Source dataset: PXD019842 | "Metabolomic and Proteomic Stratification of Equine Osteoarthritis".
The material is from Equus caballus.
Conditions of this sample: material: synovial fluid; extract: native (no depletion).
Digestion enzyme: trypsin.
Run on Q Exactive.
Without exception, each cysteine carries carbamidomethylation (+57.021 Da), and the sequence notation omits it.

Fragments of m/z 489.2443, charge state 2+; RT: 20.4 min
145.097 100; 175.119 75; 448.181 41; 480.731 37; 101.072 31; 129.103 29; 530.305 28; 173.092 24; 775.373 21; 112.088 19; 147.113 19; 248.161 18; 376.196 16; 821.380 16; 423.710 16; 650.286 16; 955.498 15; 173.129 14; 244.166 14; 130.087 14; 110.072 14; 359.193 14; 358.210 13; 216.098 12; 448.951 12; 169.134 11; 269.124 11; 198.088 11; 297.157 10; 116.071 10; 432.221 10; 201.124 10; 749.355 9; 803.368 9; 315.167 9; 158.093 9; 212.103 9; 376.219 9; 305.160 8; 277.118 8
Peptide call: NPVDQVQR with a sodium ion in place of a proton (+21.982 Da); the site is not settled
Match confidence: 0.90
Also possible: none found
Protein match: Haptoglobin (LOC100067869, F6XWM5); Position in protein: 114-121; Precursor neutral mass: 976.474 Da
Marked peaks: [(175.119, "y1"), (530.305, "y4"), (432.221, "y7^2+"), (212.103, "b2"), (448.181, "b4"), (803.368, "b7"), (158.093, "y1-NH3"), (650.286, "y5-NH3"), (749.355, "y6-NH3"), (423.710, "y7-NH3^2+"), (775.373, "a7"), (480.731, "precursor-NH3^2+"), (101.072, "immonium Q"), (112.088, "immonium R-NH3")]